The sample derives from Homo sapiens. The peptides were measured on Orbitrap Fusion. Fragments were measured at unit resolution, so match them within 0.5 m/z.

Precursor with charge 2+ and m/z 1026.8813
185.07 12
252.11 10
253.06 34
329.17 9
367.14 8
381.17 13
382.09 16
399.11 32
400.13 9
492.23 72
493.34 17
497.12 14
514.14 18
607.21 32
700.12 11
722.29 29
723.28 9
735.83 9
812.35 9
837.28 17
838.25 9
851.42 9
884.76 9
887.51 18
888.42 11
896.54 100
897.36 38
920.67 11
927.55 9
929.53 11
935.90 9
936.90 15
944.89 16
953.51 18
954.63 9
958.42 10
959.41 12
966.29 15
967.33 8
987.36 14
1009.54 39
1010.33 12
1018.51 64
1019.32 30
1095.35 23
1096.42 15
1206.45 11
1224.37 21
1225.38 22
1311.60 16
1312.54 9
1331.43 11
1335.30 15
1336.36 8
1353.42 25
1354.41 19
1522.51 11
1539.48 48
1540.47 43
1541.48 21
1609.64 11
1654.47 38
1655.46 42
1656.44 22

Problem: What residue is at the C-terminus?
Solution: Residue: arginine (R).

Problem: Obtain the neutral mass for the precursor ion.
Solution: (m/z − 1.00728) × 2 = 2051.748 Da.

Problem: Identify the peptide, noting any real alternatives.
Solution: FNHDGEEEEEDDDYGSR(+10.01)
Certainty: 99%
Also possible: none

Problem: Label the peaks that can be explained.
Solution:
185.07 y1 +R(+10.01)
329.17 y3 +GS
492.23 y4 +Y
607.21 y5 +D
722.29 y6 +D
837.28 y7 +D
966.29 y8 +E
1095.35 y9 +E
1224.37 y10 +E
1353.42 y11 +E
1539.48 y13 +GE
1654.47 y14 +D
896.54 y15(2+) +H
953.51 y16(2+) +N
399.11 b3 +FNH
514.14 b4 +D
700.12 b6 +GE
958.42 b8 +EE
1331.43 b11 +EED
1522.51 y13-17
381.17 b3-18
382.09 b3-17
497.12 b4-17
812.35 b7-17
400.13 b3 iso1
493.34 y4 iso1
723.28 y6 iso1
838.25 y7 iso1
967.33 y8 iso1
1096.42 y9 iso1
1354.41 y11 iso1
1540.47 y13 iso1
1655.46 y14 iso1

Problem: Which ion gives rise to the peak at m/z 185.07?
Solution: m/z 185.07 is due to y1, that is, the last residue (R), charge 1+.

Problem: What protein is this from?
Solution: Zinc finger CCCH domain-containing protein 14 (ZC3H14, Q6PJT7), residues 308 to 324.

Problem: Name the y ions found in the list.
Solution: y1, y3, y4, y5, y6, y7, y8, y9, y10, y11, y13, y14, y15 and y16.

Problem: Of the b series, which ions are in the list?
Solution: b3, b4, b6, b8 and b11.